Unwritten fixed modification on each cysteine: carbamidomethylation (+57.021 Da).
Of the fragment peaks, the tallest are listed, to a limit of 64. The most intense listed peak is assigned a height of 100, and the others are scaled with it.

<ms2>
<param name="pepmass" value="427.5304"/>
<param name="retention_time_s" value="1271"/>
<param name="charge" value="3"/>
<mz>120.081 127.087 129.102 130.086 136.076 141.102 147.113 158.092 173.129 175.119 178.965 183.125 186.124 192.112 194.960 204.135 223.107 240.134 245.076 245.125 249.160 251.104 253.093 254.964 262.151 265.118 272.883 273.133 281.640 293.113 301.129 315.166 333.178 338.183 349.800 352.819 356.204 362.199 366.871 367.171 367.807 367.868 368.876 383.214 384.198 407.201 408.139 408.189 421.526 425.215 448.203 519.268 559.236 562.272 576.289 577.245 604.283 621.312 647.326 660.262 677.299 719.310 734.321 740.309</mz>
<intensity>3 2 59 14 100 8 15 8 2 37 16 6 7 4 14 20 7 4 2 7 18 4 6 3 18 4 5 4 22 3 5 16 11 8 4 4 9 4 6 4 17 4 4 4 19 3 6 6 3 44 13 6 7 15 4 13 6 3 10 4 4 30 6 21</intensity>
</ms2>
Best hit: [Delta:H(2)C(2)]-RGGSYGDHYSR
ID confidence: fairly confident
Competing matches: n/a
Modified residues: an acetaldehyde adduct on the N-terminus
Monoisotopic mass: 1279.5694 Da
Mass error: -0.0 ppm
Explained intensity: 51%
Cleavages seen: 8 of 10
From protein: Conserved domain protein (TDE_0571, Q73Q72)
Position in protein: 724-734
Taxon: Treponema denticola
Measured neutral mass: 1279.569 Da
Order not shown by the fragments: G2-S4
Fragment ions: imm Y 136.076, y3 425.215, y1 175.119, b7 719.310, y4²⁺ 281.640, b4 384.198, y2 262.151, y4 562.272, a4 356.204, y1-NH3 158.092, y2-NH3 245.125, SY-CO internal 223.107, y3-NH3 408.189, b6 604.283, b1 183.125, DH internal 253.093, y6 734.321, HY internal 301.129, b4-NH3 367.171, a6 576.289, y5 677.299, HY-CO internal 273.133, SY internal 251.104, p-H2O³⁺ 421.526, y3-H2O 407.201

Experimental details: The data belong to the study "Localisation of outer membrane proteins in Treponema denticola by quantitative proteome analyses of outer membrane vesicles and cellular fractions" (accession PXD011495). The sample originates from Treponema denticola ATCC 35405. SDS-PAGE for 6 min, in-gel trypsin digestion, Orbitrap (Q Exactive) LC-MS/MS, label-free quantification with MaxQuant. Sample details: strain: ATCC 35405. The peptides result from digestion with trypsin. Measured on Q Exactive (HCD).